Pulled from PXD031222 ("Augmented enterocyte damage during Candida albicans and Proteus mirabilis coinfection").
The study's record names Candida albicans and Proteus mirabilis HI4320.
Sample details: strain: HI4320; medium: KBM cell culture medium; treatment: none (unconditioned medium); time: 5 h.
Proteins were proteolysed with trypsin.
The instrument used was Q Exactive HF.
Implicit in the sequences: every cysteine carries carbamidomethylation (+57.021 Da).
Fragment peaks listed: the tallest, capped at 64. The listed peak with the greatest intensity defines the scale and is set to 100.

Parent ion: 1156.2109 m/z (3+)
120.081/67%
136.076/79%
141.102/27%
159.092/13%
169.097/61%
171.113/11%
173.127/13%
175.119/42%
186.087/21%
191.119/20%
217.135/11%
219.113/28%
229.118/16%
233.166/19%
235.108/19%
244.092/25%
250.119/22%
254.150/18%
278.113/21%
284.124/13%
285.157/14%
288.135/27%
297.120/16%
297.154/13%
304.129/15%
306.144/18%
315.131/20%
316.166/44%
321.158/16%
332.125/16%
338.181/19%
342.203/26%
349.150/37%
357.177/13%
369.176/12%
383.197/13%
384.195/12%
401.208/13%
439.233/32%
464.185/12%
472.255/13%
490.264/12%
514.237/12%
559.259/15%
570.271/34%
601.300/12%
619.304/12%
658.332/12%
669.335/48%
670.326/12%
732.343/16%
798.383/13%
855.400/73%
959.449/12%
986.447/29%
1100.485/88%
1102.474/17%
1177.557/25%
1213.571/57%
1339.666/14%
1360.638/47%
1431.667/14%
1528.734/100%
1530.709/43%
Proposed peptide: FASLAEMLENAVANYADQPAFINMGEVMTYR - 0.99
Modified residues: none
Monoisotopic mass: 3465.6043 Da
Share of listed intensity explained: 80%
Cleavages seen: 18 of 30
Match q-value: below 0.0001
Protein's organism: Proteus mirabilis
Labelled peaks: 120.081 is immonium F; 136.076 is immonium Y; 141.102 is internal-PA-CO; 169.097 is internal-PA; 171.113 is internal-AV; 175.119 is y1; 186.087 is internal-NA; 191.119 is a2; 219.113 is b2; 229.118 is internal-EV; 235.108 is internal-YA; 244.092 is internal-EN; 250.119 is internal-NY-CO; 278.113 is internal-NY; 285.157 is internal-NAV; 288.135 is b3-H2O; 297.120 is internal-ENA-H2O; 297.154 is internal-QPA; 306.144 is b3; 315.131 is internal-ENA; 316.166 is internal-PAF; 321.158 is y2-NH3; 332.125 is internal-AEM; 338.181 is y2; 349.150 is internal-ANY; 357.177 is internal-LEN; 439.233 is y3; 472.255 is b5-H2O; 490.264 is b5; 570.271 is y4; 601.300 is b6-H2O; 619.304 is b6; 669.335 is y5; 732.343 is b7-H2O; 798.383 is y6; 855.400 is y7; 986.447 is y8; 1100.485 is y9; 1177.557 is b11; 1213.571 is y10; 1360.638 is y11; 1431.667 is y12; 1528.734 is y13